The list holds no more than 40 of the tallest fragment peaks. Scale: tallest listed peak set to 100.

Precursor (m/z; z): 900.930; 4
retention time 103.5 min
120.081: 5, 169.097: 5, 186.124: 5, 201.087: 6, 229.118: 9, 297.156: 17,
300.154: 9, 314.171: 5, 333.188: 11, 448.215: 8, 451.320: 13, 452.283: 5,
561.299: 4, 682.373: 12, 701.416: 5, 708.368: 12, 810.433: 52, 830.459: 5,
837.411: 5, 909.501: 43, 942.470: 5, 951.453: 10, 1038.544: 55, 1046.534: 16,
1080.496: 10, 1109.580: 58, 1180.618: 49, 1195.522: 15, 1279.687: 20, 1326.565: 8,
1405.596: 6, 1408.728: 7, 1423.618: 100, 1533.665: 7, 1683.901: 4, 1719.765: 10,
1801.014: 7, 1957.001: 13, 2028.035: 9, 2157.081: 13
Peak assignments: 120.08: immonium F; 169.10: int(PA); 201.09: int(EA); 229.12: int(VE); 297.16: int(PAQ); 300.15: int(VEA); 314.17: int(EAL); 333.19: y3; 448.22: y4; 452.28: b1; 561.30: y5; 682.37: b3; 708.37: y6; 810.43: b4; 837.41: y7; 909.50: b5; 951.45: y8; 1038.54: b6; 1080.50: y9; 1109.58: b7; 1180.62: b8; 1195.52: y10; 1279.69: b9; 1326.57: y11; 1405.60: y12-H2O; 1408.73: b10; 1423.62: y12; 1533.67: y13-H2O; 1719.77: y15
Ranked matches: {"(+304.21)-FTEQVEAAVEALSSDPAQPMDENEFIDASR": "99%"}
Modifications: a TMTpro tag on the N-terminus
Molecular formula: C148[13C]7H239N37[15N]2O57S
Calculated mass: 3599.6898 Da
Bonds covered: 20 of 29
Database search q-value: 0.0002
Source protein: Catenin alpha-1 (Ctnna1, Q5U302)
Measured neutral mass: 3599.691 Da
Order not shown by the fragments: T2-E3, A11-D15, P16-Q18, A28-R30

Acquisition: The origin of the sample is Rattus norvegicus. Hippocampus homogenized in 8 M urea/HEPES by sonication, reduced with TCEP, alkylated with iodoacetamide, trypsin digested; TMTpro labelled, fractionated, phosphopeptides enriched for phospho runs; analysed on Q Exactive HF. Recorded for this sample: material: hippocampus; time: young adult (8 weeks old at start); tmt mix: ethanol gavage and water gavage rats; fraction: 16. Enzymatic digestion was performed using trypsin. Note that the instrument was Q Exactive HF.